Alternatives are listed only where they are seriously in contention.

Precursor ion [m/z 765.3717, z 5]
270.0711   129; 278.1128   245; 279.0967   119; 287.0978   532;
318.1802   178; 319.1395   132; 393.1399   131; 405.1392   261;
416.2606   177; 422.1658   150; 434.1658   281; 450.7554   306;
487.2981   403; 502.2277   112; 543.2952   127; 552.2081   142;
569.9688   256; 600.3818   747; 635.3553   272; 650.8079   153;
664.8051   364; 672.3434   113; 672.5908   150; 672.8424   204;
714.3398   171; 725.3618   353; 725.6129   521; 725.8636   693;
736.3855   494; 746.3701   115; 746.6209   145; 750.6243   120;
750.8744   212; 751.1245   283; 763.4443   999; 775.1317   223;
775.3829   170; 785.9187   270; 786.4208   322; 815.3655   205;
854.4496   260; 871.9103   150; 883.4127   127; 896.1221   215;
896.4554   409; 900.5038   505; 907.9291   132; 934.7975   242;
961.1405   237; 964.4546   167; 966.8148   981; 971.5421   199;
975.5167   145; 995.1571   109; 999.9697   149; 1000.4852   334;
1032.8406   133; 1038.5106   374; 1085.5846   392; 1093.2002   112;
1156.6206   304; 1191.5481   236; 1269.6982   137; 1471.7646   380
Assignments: {"416.2606": "y3 +LQR", "487.2981": "y4 +A", "600.3818": "y5 +L", "763.4443": "y6 +Y", "900.5038": "y7 +H", "450.7554": "y7^2", "971.5421": "y8 +A", "1085.5846": "y9 +N", "543.2952": "y9^2", "1156.6206": "y10 +A", "1269.6982": "y11 +L", "635.3553": "y11^2", "1471.7646": "y13 +SD", "736.3855": "y13^2", "785.9187": "y14^2 +V", "854.4496": "y15^2 +H", "569.9688": "y15^3", "896.1221": "y23^3", "966.8148": "y25^3 +PD", "1038.5106": "y27^3 +NT", "318.1802": "b3 +IFG", "278.1128": "int(YN)", "279.0967": "int(DY)", "287.0978": "int(GND)", "319.1395": "int(FGN)", "393.1399": "int(NDY)", "434.1658": "int(FGND)", "786.4208": "y14^2 M+1", "896.4554": "y23^3 M+1"}
Call: IFGNDYNTPDGTC(cam)IRDYIHVSDLANAHYLALQR
How sure: 0.99
Also possible: none
Modified residues: carbamidomethylation on C13; Calculated monoisotopic mass: 3821.8220 Da; Error: +0.0 ppm; Measured neutral mass: 3821.822 Da; Stretches of unproven order: I1-G3, N4-Y6, N7-T8, P9-D10, G11-I18, S21-D22, L31-R33

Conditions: The sample was digested using trypsin. The instrument was Q Exactive, and the fragmentation method was HCD.